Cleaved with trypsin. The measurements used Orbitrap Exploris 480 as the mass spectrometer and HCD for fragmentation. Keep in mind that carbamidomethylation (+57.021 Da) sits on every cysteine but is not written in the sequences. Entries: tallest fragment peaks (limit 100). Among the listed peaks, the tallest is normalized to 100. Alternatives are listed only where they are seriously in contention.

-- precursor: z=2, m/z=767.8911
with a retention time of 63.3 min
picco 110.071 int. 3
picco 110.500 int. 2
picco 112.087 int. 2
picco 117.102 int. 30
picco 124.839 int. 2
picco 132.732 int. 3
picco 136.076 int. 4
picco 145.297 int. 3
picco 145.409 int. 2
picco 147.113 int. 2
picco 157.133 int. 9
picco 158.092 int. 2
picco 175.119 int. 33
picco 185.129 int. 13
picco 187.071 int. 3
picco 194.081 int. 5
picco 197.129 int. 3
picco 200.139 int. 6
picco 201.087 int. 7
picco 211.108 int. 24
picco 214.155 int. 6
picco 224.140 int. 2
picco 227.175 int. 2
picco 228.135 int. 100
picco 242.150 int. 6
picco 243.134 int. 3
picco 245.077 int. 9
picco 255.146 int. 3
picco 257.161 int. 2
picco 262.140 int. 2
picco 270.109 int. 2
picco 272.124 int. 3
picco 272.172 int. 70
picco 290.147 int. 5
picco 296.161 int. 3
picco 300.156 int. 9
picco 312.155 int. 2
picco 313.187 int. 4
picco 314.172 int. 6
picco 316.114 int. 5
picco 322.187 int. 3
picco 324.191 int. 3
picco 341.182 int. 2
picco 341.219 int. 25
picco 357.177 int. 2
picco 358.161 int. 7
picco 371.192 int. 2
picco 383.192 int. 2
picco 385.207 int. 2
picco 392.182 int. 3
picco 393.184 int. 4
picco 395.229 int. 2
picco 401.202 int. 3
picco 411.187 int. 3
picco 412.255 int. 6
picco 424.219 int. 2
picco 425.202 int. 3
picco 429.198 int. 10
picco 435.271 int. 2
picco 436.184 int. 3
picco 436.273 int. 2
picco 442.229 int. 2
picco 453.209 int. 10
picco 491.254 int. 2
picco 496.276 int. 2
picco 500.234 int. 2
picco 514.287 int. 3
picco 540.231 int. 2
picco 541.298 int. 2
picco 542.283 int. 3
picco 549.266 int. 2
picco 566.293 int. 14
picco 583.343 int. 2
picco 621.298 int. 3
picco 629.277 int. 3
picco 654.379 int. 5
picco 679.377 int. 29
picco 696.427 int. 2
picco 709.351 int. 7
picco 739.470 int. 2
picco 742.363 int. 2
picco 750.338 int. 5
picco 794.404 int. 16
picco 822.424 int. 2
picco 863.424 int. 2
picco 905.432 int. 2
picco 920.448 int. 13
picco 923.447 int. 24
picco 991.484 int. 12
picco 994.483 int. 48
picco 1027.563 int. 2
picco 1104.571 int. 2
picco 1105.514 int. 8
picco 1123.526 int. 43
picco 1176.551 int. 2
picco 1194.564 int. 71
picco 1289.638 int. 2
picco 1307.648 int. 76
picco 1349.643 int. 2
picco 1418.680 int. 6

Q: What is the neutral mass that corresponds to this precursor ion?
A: 1533.768 Da [(m/z − 1.00728) × 2].

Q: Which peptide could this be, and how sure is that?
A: VQLAEAEDILYDR, secure

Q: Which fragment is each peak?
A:
- 112.087: R-NH3 immonium
- 136.076: Y immonium
- 158.092: y1-NH3
- 175.119: y1
- 200.139: a2
- 201.087: internal AE
- 211.108: b2-NH3
- 214.155: internal QL-CO
- 227.175: internal IL
- 228.135: b2
- 242.150: internal QL
- 245.077: internal ED
- 272.124: internal AEA
- 290.147: y2
- 296.161: internal LAE-H2O
- 313.187: internal QLA
- 314.172: internal LAE
- 316.114: internal AED
- 324.191: b3-NH3
- 341.219: b3
- 358.161: internal EDI
- 385.207: internal LAEA
- 392.182: internal LYD
- 395.229: b4-NH3
- 412.255: b4
- 436.184: y3-NH3
- 442.229: internal QLAE
- 453.209: y3
- 541.298: b5
- 549.266: y4-NH3
- 566.293: y4
- 679.377: y5
- 709.351: y12-H2O 2+
- 794.404: y6
- 905.432: y7-H2O
- 923.447: y7
- 994.483: y8
- 1105.514: y9-H2O
- 1123.526: y9
- 1176.551: y10-H2O
- 1194.564: y10
- 1289.638: y11-H2O
- 1307.648: y11
- 1418.680: y12-NH3
Probably co-isolated: LADELAGIEFSDPR (2+, m/z 766.88): b2 185.129, y2 272.172, b3 300.156, b4 429.198, b5 542.283, y5 621.298, y6 750.338, y7 863.424, y8 920.448, y9 991.484, y10 1104.571